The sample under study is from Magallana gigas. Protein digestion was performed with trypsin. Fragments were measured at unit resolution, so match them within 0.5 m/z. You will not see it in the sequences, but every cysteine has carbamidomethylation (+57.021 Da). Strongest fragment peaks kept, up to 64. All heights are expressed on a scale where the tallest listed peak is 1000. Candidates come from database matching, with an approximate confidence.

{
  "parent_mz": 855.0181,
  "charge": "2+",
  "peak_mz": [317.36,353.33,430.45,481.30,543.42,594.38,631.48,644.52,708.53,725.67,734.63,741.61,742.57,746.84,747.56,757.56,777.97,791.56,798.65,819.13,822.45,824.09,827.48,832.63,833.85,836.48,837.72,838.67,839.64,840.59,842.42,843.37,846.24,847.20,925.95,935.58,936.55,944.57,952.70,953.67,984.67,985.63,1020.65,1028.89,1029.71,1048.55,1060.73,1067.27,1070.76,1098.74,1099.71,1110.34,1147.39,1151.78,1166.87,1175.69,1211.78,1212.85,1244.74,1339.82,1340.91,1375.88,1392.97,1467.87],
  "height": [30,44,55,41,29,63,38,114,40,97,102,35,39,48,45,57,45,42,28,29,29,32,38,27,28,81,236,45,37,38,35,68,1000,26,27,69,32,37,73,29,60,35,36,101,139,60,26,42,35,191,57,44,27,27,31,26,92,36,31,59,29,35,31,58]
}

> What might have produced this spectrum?
QIQQLNNLITLLLGK [confident, 99%]

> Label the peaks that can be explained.
y3 (317.36), b3-NH3 (353.33), y4 (430.45), b4-NH3 (481.30), y5 (543.42), b5-NH3 (594.38), y6 (644.52), b6-NH3 (708.53), y13-H2O^2 (725.67), y13^2 (734.63), y7 (757.56), b7-NH3 (822.45), p-H2O^2 (846.24), b8-NH3 (935.58), b8-NH3 isotope (936.55), b8 (952.70), b8 isotope (953.67), y9 (984.67), y9 isotope (985.63), b9-NH3 (1048.55), y10 (1098.74), y10 isotope (1099.71), y11 (1211.78), y11 isotope (1212.85), y12 (1339.82), y12 isotope (1340.91), b12-NH3 (1375.88), b12 (1392.97), y13 (1467.87)

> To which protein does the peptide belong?
Dynein beta chain, ciliary (CGI_10005381, K1PAG1), residues 1730 to 1744.